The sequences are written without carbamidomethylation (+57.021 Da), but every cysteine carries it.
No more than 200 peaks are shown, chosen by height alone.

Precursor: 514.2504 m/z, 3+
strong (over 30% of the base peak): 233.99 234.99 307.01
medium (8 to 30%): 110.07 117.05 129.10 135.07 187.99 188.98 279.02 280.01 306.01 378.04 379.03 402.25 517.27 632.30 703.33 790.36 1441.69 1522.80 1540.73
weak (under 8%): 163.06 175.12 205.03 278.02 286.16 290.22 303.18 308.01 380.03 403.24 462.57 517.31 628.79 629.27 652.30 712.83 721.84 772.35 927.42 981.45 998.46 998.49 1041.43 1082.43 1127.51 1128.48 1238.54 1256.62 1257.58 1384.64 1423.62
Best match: VGKEEAHSADDVQR
Confidence: near certain
Calculated mass: 1539.7277 Da | Precursor error: +1.1 ppm | Intensity explained: 32% | Cleavages seen: 12 of 13 | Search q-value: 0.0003
Fragment ions: 175.12 is y1+, 303.18 is y2+, 402.25 is y3+, 517.27 is y4+, 632.30 is y5+, 703.33 is y6+, 790.36 is y7+, 927.42 is y8+, 998.46 is y9+, 1127.51 is y10+, 1384.64 is y12+, 1441.69 is y13+, 1238.54 is b12+, 286.16 is y2-NH3+, 772.35 is y7-H2O+, 981.45 is y9-NH3+, 712.83 is y13-NH3++, 129.10 is a2+, 1540.73 is p+, 110.07 is imm H

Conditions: Sample details: organism: Hordeum vulgare; material: seed embryo; extract: phosphopeptide enrichment (HAMMOC). Digestion protease: trypsin. Spectra from TripleTOF 5600.